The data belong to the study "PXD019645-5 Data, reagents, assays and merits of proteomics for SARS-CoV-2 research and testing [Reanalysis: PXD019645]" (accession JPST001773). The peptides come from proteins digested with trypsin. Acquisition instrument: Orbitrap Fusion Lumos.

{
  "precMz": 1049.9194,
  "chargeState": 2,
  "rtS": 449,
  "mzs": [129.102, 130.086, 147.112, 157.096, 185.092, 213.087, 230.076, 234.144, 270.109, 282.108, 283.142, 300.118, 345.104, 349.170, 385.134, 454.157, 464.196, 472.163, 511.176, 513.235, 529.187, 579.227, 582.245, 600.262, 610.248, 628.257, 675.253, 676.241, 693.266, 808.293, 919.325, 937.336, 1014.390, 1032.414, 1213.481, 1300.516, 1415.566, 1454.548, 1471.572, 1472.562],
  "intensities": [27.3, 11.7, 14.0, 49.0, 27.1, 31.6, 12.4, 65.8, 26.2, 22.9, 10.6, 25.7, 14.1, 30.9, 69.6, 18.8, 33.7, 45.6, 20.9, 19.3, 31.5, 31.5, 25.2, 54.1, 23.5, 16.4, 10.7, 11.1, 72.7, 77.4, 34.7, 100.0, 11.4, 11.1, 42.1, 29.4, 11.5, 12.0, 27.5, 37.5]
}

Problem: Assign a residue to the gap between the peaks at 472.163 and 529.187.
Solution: The spacing comes out at 57.024. That corresponds to glycine (G), residue mass 57.021.

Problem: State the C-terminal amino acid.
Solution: Lysine, written K.

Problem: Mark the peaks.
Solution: y1 +K (147.112) | y2 +S (234.144) | y3 +D (349.170) | y4 +D (464.196) | y5 +D (579.227) | y6 +N (693.266) | y7 +D (808.293) | y8 +E (937.336) | y10 +YI (1213.481) | y11 +S (1300.516) | y13 +GN (1471.572) | b2 +SP (185.092) | b3 +D (300.118) | b5 +GD (472.163) | b6 +G (529.187) | b7 +V (628.257) | y1-18 (129.102) | y1-17 (130.086) | y6-18 (675.253) | y6-17 (676.241) | y8-18 (919.325) | y9-18 (1032.414) | y13-17 (1454.548) | b3-18 (282.108) | b5-18 (454.157) | b6-18 (511.176) | b7-18 (610.248) | a2 (157.096) | a7 (600.262) | int PD (213.087) | int DN (230.076) | int PDG (270.109) | int DND (345.104) | int PDGD (385.134)

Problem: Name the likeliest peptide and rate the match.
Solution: SPDGDGVGNSYIEDNDDDSK (near certain, 99%)